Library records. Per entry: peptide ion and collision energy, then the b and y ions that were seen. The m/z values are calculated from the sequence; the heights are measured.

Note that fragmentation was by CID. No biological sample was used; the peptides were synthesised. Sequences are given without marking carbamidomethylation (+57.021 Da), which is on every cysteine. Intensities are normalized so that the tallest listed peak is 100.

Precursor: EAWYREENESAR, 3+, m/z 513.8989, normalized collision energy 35
175.119	4	y(1)
201.087	3	b(2)
246.156	5	y(2)
288.640	13	y(5)^2+
333.188	42	y(3)
353.162	7	y(6)^2+
353.669	7	b(5)^2+
387.166	3	b(3)
418.190	6	b(6)^2+
462.231	28	y(4)
482.712	7	b(7)^2+
495.734	100	y(8)^2+
576.274	49	y(5)
577.265	73	y(9)^2+
647.770	1	b(10)^2+
670.305	39	y(10)^2+
683.289	2	b(11)^2+
705.316	13	y(6)
706.331	6	b(5)
834.359	2	y(7)
835.373	1	b(6)

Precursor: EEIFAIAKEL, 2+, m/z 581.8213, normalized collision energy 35
259.092	7	b(2)
261.145	7	y(2)
372.177	8	b(3)
389.239	21	y(3)
396.237	1	y(7)^2+
451.753	3	b(8)^2+
452.779	2	y(8)^2+
460.277	100	y(4)
516.274	25	b(9)^2+
517.300	1	y(9)^2+
519.245	5	b(4)
573.361	44	y(5)
590.282	4	b(5)
644.398	22	y(6)
703.366	18	b(6)
774.403	15	b(7)
791.466	24	y(7)
902.498	18	b(8)
904.550	8	y(8)
1031.541	20	b(9)
1033.593	1	y(9)

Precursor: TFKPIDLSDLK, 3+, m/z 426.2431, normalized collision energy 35
147.113	3	y(1)
188.116	1	y(3)^2+
189.113	1	b(3)^2+
231.632	4	y(4)^2+
237.639	1	b(4)^2+
249.123	25	b(2)
260.197	37	y(2)
288.174	14	y(5)^2+
294.181	6	b(5)^2+
345.687	7	y(6)^2+
351.695	31	b(6)^2+
375.224	13	y(3)
377.218	3	b(3)
402.229	1	y(7)^2+
450.755	3	y(8)^2+
451.753	7	b(8)^2+
462.256	76	y(4)
474.271	1	b(4)
509.266	22	b(9)^2+
514.803	100	y(9)^2+
565.808	2	b(10)^2+
575.340	33	y(5)
587.355	11	b(5)
588.337	31	y(10)^2+
690.367	20	y(6)
702.382	34	b(6)
803.451	1	y(7)
815.466	3	b(7)
900.504	6	y(8)
902.498	1	b(8)
1017.525	1	b(9)

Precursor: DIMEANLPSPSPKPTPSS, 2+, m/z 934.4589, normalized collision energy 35
290.135	3	y(3)
360.159	1	b(3)
391.182	1	y(4)
449.237	1	y(9)^2+
488.235	3	y(5)
489.201	2	b(4)
541.280	1	y(11)^2+
560.238	3	b(5)
616.330	1	y(6)
654.843	1	y(13)^2+
674.281	5	b(6)
690.362	2	y(14)^2+
690.845	2	b(13)^2+
713.383	12	y(7)
739.371	1	b(14)^2+
754.883	2	y(15)^2+
787.365	54	b(7)
789.895	2	b(15)^2+
800.415	3	y(8)
820.403	6	y(16)^2+
838.422	2	b(16)^2+
876.945	8	y(17)^2+
881.938	7	b(17)^2+
884.418	2	b(8)
897.468	36	y(9)
971.450	9	b(9)
984.500	4	y(10)
1068.503	1	b(10)
1081.552	100	y(11)
1155.535	4	b(11)
1194.636	9	y(12)
1252.588	1	b(12)
1308.679	7	y(13)
1379.717	5	y(14)
1380.683	7	b(13)
1477.736	1	b(14)
1508.759	1	y(15)
1578.783	7	b(15)
1639.800	1	y(16)
1762.868	1	b(17)

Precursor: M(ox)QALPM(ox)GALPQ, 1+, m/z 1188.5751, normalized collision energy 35
347.138	1	b(3)
357.213	1	y(3)
428.250	1	y(4)
460.222	1	b(4)
485.272	1	y(5)
557.275	1	b(5)
632.307	1	y(6)
704.311	2	b(6)
729.360	42	y(7)
761.332	4	b(7)
832.369	13	b(8)
842.444	5	y(8)
913.481	2	y(9)
945.453	100	b(9)
1041.540	1	y(10)
1042.506	4	b(10)

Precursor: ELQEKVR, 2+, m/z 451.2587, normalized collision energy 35
175.119	74	y(1)
243.134	37	b(2)
266.166	4	y(4)^2+
274.187	22	y(2)
330.195	40	y(5)^2+
364.203	14	b(6)^2+
371.193	16	b(3)
386.737	100	y(6)^2+
402.282	54	y(3)
500.235	16	b(4)
531.325	71	y(4)
628.330	9	b(5)
659.383	32	y(5)
727.398	59	b(6)
772.468	11	y(6)

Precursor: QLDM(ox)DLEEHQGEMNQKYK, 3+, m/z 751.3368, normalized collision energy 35
242.150	3	b(2)
310.176	16	y(2)
340.690	10	y(5)^2+
357.177	4	b(3)
406.210	14	y(6)^2+
438.271	6	y(3)
470.731	4	y(7)^2+
499.242	17	y(8)^2+
504.212	4	b(4)
563.271	39	y(9)^2+
564.237	15	b(9)^2+
566.330	7	y(4)
619.239	63	b(5)
628.267	9	b(10)^2+
631.801	63	y(10)^2+
656.777	5	b(11)^2+
680.373	18	y(5)
696.322	100	y(11)^2+
721.299	17	b(12)^2+
732.323	5	b(6)
760.844	58	y(12)^2+
811.413	13	y(6)
817.386	100	y(13)^2+
861.366	6	b(7)
874.899	74	y(14)^2+
907.870	4	b(15)^2+
940.456	8	y(7)
948.417	26	y(15)^2+
990.408	1	b(8)
997.477	37	y(8)
1125.536	9	y(9)
1127.467	6	b(9)
1255.526	1	b(10)
1391.637	2	y(11)
1441.590	1	b(12)

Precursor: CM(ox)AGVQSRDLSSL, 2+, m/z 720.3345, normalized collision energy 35
219.134	7	y(2)
306.166	11	y(3)
308.073	16	b(2)
379.110	11	b(3)
389.209	3	y(7)^2+
419.250	11	y(4)
436.132	8	b(4)
453.238	5	y(8)^2+
453.700	5	b(8)^2+
511.213	13	b(9)^2+
531.283	6	y(10)^2+
534.277	10	y(5)
535.200	27	b(5)
566.801	9	y(11)^2+
567.755	61	b(10)^2+
611.271	100	b(11)^2+
640.319	15	y(12)^2+
654.787	72	b(12)^2+
663.259	46	b(6)
690.378	33	y(6)
750.291	5	b(7)
777.410	56	y(7)
905.469	54	y(8)
906.392	33	b(8)
1004.537	22	y(9)
1021.419	13	b(9)
1061.559	34	y(10)
1132.596	43	y(11)
1134.503	51	b(10)
1221.535	15	b(11)
1308.567	1	b(12)

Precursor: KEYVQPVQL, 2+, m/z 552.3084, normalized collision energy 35
258.145	1	b(2)
260.160	14	y(2)
359.229	1	y(3)
373.198	3	b(6)^2+
421.208	3	b(3)
422.732	11	b(7)^2+
456.282	97	y(4)
486.761	42	b(8)^2+
520.277	26	b(4)
584.340	17	y(5)
648.335	100	b(5)
683.409	2	y(6)
745.388	1	b(6)
844.456	38	b(7)
846.472	2	y(7)
972.515	10	b(8)
975.515	1	y(8)

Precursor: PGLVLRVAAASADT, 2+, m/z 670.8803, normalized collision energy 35
235.092	4	y(2)
268.166	2	b(3)
306.130	1	y(3)
367.234	3	b(4)
368.247	1	b(7)^2+
393.162	7	y(4)
403.766	2	b(8)^2+
431.225	1	y(9)^2+
439.285	2	b(9)^2+
464.199	5	y(5)
474.803	10	b(10)^2+
480.318	3	b(5)
518.319	13	b(11)^2+
535.236	11	y(6)
537.301	1	y(11)^2+
553.838	6	b(12)^2+
593.843	1	y(12)^2+
606.273	3	y(7)
611.351	100	b(13)^2+
622.354	1	y(13)^2+
636.419	4	b(6)
705.341	1	y(8)
735.488	7	b(7)
806.525	35	b(8)
861.442	4	y(9)
877.562	26	b(9)
948.599	41	b(10)
974.527	6	y(10)
1035.631	9	b(11)
1073.595	3	y(11)
1106.668	7	b(12)
1186.679	1	y(12)
1221.695	1	b(13)
1243.700	1	y(13)

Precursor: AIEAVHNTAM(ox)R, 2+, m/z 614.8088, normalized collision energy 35
175.119	1	y(1)
185.128	6	b(2)
314.171	10	b(3)
322.154	1	y(2)
368.193	3	b(7)^2+
373.174	7	y(6)^2+
385.208	31	b(4)
393.191	5	y(3)
422.708	6	y(7)^2+
454.235	1	b(9)^2+
458.227	19	y(8)^2+
484.277	13	b(5)
494.239	12	y(4)
522.748	37	y(9)^2+
527.753	1	b(10)^2+
579.290	7	y(10)^2+
608.282	29	y(5)
621.336	8	b(6)
735.378	10	b(7)
745.341	100	y(6)
836.426	4	b(8)
844.409	24	y(7)
907.463	5	b(9)
915.447	14	y(8)
1044.489	10	y(9)
1054.499	6	b(10)

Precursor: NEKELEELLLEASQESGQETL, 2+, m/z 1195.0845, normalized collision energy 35
362.192	1	y(3)
372.188	1	b(3)
490.251	2	y(4)
501.230	3	b(4)
547.272	3	y(5)
606.330	1	b(10)^2+
614.314	10	b(5)
634.304	10	y(6)
706.369	2	b(12)^2+
743.357	11	b(6)
763.347	14	y(7)
872.400	10	b(7)
878.436	1	b(15)^2+
891.405	13	y(8)
921.952	1	b(16)^2+
950.463	5	b(17)^2+
978.437	50	y(9)
985.484	36	b(8)
1014.492	6	b(18)^2+
1049.475	74	y(10)
1073.542	12	y(19)^2+
1079.013	3	b(19)^2+
1098.568	88	b(9)
1138.063	3	y(20)^2+
1178.517	87	y(11)
1211.652	71	b(10)
1291.601	66	y(12)
1340.694	100	b(11)
1404.685	29	y(13)
1411.731	59	b(12)
1498.764	12	b(13)
1517.769	9	y(14)
1626.822	7	b(14)
1646.812	7	y(15)
1755.865	10	b(15)
1775.854	4	y(16)
1842.897	4	b(16)
1888.939	1	y(17)
1899.918	1	b(17)